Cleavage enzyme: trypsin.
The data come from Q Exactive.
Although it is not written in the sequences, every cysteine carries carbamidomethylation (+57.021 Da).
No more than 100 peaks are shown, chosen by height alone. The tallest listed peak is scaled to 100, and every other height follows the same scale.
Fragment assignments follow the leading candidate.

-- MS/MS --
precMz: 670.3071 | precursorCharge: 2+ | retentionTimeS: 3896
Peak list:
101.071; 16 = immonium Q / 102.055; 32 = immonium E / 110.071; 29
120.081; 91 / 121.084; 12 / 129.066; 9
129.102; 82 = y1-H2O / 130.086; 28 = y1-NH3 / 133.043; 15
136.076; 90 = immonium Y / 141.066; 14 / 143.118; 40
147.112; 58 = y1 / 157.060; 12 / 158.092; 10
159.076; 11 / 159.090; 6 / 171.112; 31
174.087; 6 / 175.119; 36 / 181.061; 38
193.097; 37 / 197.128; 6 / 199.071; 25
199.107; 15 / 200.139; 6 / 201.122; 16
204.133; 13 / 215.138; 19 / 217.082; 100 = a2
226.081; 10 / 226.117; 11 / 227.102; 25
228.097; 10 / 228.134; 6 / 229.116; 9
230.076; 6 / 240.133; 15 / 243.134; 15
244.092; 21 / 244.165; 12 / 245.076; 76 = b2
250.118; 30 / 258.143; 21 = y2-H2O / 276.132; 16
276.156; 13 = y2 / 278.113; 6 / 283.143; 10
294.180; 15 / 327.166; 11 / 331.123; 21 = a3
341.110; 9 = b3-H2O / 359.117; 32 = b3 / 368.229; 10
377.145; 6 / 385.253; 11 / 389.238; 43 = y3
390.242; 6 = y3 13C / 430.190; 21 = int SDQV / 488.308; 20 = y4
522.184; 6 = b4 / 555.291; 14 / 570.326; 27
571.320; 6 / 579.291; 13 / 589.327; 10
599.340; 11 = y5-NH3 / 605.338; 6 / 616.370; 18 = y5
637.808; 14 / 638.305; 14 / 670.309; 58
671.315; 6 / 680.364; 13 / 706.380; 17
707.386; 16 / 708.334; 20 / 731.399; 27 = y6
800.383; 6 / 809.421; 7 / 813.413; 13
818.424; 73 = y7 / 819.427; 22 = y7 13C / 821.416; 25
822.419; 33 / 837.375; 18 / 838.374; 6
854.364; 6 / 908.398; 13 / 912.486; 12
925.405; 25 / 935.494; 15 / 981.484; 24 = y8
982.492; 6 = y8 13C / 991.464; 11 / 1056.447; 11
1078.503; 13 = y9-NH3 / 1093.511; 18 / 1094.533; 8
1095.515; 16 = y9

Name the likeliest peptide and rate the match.
DENYSDQVLEK [firm, 99%]